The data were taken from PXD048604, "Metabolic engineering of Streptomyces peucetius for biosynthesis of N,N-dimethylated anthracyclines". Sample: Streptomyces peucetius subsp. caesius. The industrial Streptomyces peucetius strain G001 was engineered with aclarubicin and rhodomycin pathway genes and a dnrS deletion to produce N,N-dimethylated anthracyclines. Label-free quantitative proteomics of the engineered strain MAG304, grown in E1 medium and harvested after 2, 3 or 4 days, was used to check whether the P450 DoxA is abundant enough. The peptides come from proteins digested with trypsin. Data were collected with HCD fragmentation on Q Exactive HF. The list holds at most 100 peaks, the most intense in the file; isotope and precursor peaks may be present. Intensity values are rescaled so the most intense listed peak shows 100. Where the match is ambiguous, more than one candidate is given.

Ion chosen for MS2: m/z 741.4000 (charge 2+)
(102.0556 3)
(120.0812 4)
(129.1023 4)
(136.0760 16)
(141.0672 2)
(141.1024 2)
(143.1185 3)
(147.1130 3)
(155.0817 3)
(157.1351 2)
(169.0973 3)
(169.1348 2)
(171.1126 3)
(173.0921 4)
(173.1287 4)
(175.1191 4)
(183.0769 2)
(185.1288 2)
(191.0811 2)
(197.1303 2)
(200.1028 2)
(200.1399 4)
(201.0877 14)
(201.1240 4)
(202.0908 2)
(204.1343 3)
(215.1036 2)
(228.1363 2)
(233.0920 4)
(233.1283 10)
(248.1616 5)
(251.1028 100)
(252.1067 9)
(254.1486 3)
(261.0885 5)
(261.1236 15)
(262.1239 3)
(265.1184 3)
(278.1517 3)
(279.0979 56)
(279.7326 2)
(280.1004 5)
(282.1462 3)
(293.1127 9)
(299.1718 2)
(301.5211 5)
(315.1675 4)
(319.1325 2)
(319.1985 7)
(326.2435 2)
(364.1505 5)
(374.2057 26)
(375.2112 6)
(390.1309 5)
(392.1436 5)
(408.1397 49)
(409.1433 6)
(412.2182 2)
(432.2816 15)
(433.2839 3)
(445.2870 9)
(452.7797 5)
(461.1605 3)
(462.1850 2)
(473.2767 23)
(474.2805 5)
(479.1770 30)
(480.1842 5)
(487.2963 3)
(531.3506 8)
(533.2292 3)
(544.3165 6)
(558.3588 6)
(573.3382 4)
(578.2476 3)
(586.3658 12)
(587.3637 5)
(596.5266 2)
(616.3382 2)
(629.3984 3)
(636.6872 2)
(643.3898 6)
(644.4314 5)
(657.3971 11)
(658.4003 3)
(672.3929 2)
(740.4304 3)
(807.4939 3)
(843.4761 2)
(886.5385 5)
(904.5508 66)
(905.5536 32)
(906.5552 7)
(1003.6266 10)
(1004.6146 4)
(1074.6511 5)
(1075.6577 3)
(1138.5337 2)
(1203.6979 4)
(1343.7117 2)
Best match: DYEAVPYLVLATK
Conf.: 99%
Close rivals: none in contention
Elemental formula: C70H108N14O21 | Monoisotopic mass: 1480.7813 Da | Precursor mass error: +2.8 ppm | Bonds covered: 11 of 12 | Source protein: DNA gyrase subunit A (gyrA, A0ABY6I8N7) | Protein's organism: Streptomyces peucetius | Observed mass: 1480.785 Da
Peak assignments:
immonium E 102.0556
y1-H2O+ 129.1023
immonium Y 136.0760
AV-CO internal 143.1185
y1+ 147.1130
AT-H2O internal 155.0817
LA-CO internal 157.1351
VP-CO internal 169.1348
AV internal 171.1126
AT internal 173.0921
EA-H2O internal 183.0769
LA internal 185.1288
VP internal 197.1303
EA internal 201.0877
EA internal isotope 202.0908
PY-CO internal 233.1283
y2+ 248.1616
a2+ 251.1028
a2+ isotope 252.1067
b2-H2O+ 261.0885
PY internal 261.1236
PY internal isotope 262.1239
YE-CO internal 265.1184
b2+ 279.0979
b2+ isotope 280.1004
YE internal 293.1127
y3+ 319.1985
LVL internal 326.2435
YEA internal 364.1505
PYL internal 374.2057
PYL internal isotope 375.2112
b3-H2O+ 390.1309
b3+ 408.1397
b3+ isotope 409.1433
y4+ 432.2816
y4+ isotope 433.2839
y8++ 452.7797
VPYL internal 473.2767
VPYL internal isotope 474.2805
b4+ 479.1770
b4+ isotope 480.1842
y5+ 531.3506
b5+ 578.2476
y6+ 644.4314
PYLVLA internal 657.3971
PYLVLA internal isotope 658.4003
y7+ 807.4939
y8-H2O+ 886.5385
y8+ 904.5508
y8+ isotope 905.5536
y8+ 2nd isotope 906.5552
y9+ 1003.6266
y10+ 1074.6511
y10+ isotope 1075.6577
y11+ 1203.6979